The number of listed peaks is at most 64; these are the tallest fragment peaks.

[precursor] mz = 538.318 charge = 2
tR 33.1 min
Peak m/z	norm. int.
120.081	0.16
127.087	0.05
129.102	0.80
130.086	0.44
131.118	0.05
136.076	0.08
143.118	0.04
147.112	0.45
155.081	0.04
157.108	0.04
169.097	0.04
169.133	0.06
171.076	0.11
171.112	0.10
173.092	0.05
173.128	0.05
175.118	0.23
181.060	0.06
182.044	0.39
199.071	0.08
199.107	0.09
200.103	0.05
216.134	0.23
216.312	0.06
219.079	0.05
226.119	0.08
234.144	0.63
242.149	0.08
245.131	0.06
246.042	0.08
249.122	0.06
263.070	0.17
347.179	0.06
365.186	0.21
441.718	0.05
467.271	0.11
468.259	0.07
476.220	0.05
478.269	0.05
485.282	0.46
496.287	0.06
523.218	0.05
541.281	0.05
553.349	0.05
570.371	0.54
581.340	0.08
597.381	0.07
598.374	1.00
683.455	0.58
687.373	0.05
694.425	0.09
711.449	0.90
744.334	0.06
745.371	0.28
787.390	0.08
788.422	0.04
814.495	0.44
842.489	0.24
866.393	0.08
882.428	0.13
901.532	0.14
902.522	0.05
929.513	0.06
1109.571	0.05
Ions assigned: y1 147.112, y2 234.144, y3 365.186, y4 478.269, b5 485.282, b7 711.449, b8 842.489, b9 929.513, y1-H2O 129.102, y1-NH3 130.086, y2-H2O 216.134, b5-H2O 467.271, b5-NH3 468.259, b6-NH3 581.340, b7-NH3 694.425, a7 683.455, a8 814.495, a9 901.532, internal AV-CO 143.118, internal AV 171.112, internal MS 219.079, internal AVA 242.149, internal LM 245.131
First choice: RAVASILMSK [99%]
PTMs: none
Explained intensity: 56%
Protein: Aldehyde-alcohol dehydrogenase (adhE, B4EXR9)
Taxon: Proteus mirabilis
Precursor neutral mass: 1074.621 Da
Residues the ladder does not order: R1-S5

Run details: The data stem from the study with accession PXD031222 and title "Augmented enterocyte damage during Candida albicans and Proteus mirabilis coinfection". The study covers Candida albicans and Proteus mirabilis HI4320. Sample details: strain: HI4320; medium: KBM cell culture medium; treatment: none (unconditioned medium); time: 5 h. Digestion protease: trypsin. Spectra were acquired on Q Exactive HF.